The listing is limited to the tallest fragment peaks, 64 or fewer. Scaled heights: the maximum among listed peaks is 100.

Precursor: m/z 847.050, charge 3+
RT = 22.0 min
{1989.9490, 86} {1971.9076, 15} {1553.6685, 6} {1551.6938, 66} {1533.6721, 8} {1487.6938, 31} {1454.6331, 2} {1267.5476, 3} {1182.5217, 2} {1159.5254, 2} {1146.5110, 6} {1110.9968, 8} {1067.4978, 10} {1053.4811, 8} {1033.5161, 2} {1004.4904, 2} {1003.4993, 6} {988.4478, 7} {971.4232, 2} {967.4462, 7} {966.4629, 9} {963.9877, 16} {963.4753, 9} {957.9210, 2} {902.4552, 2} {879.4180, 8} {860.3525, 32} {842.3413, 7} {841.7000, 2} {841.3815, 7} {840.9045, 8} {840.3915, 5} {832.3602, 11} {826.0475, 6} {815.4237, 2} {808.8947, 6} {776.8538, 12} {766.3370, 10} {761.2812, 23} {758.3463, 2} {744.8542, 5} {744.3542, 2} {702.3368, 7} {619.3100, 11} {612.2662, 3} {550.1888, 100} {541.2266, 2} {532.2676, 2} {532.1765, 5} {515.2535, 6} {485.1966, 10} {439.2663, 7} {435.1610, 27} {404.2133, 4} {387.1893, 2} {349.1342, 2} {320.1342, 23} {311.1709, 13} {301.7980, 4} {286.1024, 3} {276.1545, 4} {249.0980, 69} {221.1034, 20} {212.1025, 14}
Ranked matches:
1. [Gln->pyro-Glu]-QHADDPNVKPGGGTDTSLM[Oxidation]SQQEK 99%
PTMs: cyclisation to pyroglutamate on the N-terminus and oxidation on M19
Bond coverage: 17 of 23
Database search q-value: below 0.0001
Fragment assignments:
  276.1545 y2 +EK
  404.2133 y3 +Q
  532.2676 y4 +Q
  619.3100 y5 +S
  766.3370 y6 +M[Oxidation]
  879.4180 y7 +L
  966.4629 y8 +S
  1067.4978 y9 +T
  1182.5217 y10 +D
  1454.6331 y14
  1551.6938 y15 +P
  840.3915 y16^2 +K
  1989.9490 y19 +PNV
  249.0980 b2 +[Gln->pyro-Glu]-QH
  320.1342 b3 +A
  435.1610 b4 +D
  550.1888 b5 +D
  761.2812 b7 +PN
  860.3525 b8 +V
  988.4478 b9 +K
  387.1893 y3-NH3
  702.3368 y6-CH4SO
  815.4237 y7-CH4SO
  902.4552 y8-CH4SO
  1003.4993 y9-CH4SO
  1487.6938 y15-CH4SO
  1533.6721 y15-H2O
  532.1765 b5-H2O
  842.3413 b8-H2O
  971.4232 b9-NH3
  221.1034 a2
  832.3602 a8
  841.3815 p-NH3^3
  212.1025 internal-PN
  311.1709 internal-PNV
  439.2663 internal-PNVK
  485.1966 internal-PGGGTD

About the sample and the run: The sample material stems from Sordaria macrospora. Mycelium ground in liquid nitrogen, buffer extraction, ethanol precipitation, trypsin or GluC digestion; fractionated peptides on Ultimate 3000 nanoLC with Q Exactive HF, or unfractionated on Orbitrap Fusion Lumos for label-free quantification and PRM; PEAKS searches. Experimental condition: strain: R19027 (wild type); genotype: wild type; genome: PRJNA391581; material: mycelium; time: 7 days; medium: BMM liquid medium; method: trypsin digestion, pH 8. The digesting enzyme was trypsin.